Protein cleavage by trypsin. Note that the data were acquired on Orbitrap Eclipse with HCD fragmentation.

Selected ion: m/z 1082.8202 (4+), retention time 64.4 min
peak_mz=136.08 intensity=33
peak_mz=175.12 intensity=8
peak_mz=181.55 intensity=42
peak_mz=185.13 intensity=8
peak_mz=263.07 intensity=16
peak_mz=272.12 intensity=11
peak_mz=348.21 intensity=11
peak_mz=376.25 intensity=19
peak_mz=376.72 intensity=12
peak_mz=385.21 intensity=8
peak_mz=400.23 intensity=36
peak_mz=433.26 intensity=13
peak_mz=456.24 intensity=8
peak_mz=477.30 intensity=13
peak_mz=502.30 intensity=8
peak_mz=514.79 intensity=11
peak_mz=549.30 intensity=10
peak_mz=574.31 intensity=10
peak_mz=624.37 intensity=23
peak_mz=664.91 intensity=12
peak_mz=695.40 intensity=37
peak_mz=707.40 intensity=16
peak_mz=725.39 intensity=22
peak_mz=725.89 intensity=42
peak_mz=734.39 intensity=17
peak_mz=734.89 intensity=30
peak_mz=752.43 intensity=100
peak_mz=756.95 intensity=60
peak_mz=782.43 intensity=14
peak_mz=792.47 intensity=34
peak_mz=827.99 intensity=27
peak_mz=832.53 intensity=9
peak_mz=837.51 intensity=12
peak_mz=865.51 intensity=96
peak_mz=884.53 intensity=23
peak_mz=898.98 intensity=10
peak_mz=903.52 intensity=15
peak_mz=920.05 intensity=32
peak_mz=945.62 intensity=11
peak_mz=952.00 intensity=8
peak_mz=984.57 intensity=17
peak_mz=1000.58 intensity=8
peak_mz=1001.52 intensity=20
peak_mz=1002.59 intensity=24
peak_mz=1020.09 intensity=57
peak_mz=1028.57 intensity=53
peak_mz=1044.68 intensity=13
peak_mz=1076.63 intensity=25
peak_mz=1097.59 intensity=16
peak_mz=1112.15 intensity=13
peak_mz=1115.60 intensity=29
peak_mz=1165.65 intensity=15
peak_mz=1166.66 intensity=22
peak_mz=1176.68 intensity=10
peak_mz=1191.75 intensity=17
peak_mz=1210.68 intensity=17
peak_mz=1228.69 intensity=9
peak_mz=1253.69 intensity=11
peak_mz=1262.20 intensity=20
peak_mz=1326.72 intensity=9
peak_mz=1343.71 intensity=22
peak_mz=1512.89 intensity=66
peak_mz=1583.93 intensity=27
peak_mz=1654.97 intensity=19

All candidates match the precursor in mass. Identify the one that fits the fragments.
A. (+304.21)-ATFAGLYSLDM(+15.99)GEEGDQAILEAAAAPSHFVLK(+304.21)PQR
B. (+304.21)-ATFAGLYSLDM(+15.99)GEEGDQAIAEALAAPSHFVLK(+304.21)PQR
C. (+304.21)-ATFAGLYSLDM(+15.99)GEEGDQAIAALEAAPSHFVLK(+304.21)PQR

Option: B; peptide: (+304.21)-ATFAGLYSLDM(+15.99)GEEGDQAIAEALAAPSHFVLK(+304.21)PQR.

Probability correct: 99%
Annotated peaks: {"imm(Y)": 136.08, "y1": 175.12, "int AI": 185.13, "int DM(+15.99)": 263.07, "int AEA": 272.12, "b1": 376.25, "int AIAE": 385.21, "y3": 400.23, "b2": 477.30, "b3": 624.37, "y8^2": 664.91, "b4": 695.40, "b5": 752.43, "y10^2": 756.95, "y11^2": 792.47, "y12^2": 827.99, "y4": 832.53, "a6": 837.51, "b6": 865.51, "y13^2": 884.53, "y14^2": 920.05, "y5": 945.62, "y15^2": 984.57, "a7": 1000.58, "y16^2": 1020.09, "b7": 1028.57, "y6": 1044.68, "y17^2": 1076.63, "b8-H2O": 1097.59, "y18^2": 1112.15, "b8": 1115.60, "y7": 1191.75, "b9-H2O": 1210.68, "b9": 1228.69, "y21-NH3^2": 1253.69, "y21^2": 1262.20, "y22^2": 1326.72, "b10": 1343.71, "y10": 1512.89, "y11": 1583.93, "y12": 1654.97}